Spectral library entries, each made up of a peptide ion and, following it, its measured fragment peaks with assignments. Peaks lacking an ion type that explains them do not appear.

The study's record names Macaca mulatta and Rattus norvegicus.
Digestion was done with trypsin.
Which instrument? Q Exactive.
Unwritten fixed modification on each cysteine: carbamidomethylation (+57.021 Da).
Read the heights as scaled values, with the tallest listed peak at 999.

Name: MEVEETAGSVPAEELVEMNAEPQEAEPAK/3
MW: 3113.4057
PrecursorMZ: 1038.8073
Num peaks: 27
226.12 133 internal-PQ
229.12 67 internal-EV
259.09 74 internal-EE
261.09 215 b2+
298.14 220 internal-PAE
315.20 658 y3+
358.16 66 internal-EVE
360.16 77 b3+
427.18 456 internal-PAEE
515.28 190 y5+
540.27 241 internal-PAEEL
555.24 301 internal-PQEAE
639.34 242 internal-PAEELV
719.29 70 b6+
790.33 81 b7+
847.35 58 b8+
869.43 999 y8+
916.37 219 b9-H2O+
980.46 154 y9-H2O+
998.47 409 y9+
1015.44 443 b10-H2O+
1033.45 156 b10+
1069.51 336 y10+
1183.55 303 y11+
1314.60 282 y12+
1426.63 65 y13-NH3+
1443.64 295 y13+
Confidence: almost certain, 99%

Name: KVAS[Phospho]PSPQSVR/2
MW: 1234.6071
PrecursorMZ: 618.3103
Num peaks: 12
101.11 56 a1+
175.12 215 y1+
228.17 93 b2+
368.23 278 b4-H3PO4+
455.74 177 y9-H3PO4++
569.32 999 parent-H3PO4++
586.33 194 y5+
673.36 54 y6+
770.41 635 y7+
839.44 184 y8-H3PO4+
910.47 616 y9-H3PO4+
1009.53 135 y10-H3PO4+
Confidence: almost certain, 99%